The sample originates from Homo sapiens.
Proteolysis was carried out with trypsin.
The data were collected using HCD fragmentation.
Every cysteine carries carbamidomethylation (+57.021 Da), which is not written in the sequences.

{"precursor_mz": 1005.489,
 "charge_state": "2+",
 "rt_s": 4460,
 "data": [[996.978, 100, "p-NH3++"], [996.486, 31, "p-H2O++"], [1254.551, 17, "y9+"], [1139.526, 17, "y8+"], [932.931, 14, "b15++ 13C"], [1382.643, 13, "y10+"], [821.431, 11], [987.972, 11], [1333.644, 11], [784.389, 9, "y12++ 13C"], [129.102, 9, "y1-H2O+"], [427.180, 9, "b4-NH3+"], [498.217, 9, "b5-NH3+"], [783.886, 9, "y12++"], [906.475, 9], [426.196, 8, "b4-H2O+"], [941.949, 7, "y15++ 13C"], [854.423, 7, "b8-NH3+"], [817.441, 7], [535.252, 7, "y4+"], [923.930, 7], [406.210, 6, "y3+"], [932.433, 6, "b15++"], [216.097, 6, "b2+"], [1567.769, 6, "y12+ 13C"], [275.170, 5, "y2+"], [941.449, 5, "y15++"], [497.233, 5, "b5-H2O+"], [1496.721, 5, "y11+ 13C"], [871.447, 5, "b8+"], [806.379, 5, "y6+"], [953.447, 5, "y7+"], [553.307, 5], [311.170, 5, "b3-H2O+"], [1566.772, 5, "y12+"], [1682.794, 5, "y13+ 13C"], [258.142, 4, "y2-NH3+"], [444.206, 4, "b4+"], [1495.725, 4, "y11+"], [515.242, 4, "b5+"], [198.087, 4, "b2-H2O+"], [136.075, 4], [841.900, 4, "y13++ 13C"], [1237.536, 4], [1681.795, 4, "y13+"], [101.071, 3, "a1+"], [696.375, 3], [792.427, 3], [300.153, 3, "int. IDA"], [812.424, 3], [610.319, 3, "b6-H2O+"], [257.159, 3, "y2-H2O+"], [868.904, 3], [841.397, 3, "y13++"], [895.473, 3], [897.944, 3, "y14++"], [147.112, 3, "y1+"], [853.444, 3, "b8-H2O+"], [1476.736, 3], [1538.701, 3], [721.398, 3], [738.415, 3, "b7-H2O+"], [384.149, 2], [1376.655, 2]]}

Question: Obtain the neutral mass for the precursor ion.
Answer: 2008.963 Da, found by subtracting 1.00728 from the m/z and multiplying the difference by 2.

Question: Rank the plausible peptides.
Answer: QSIDALKDWFRDEMQK (confident, 99%)

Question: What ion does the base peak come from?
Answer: The peak at m/z 996.978 is assigned to p-NH3++, which represents the whole peptide after loss of ammonia.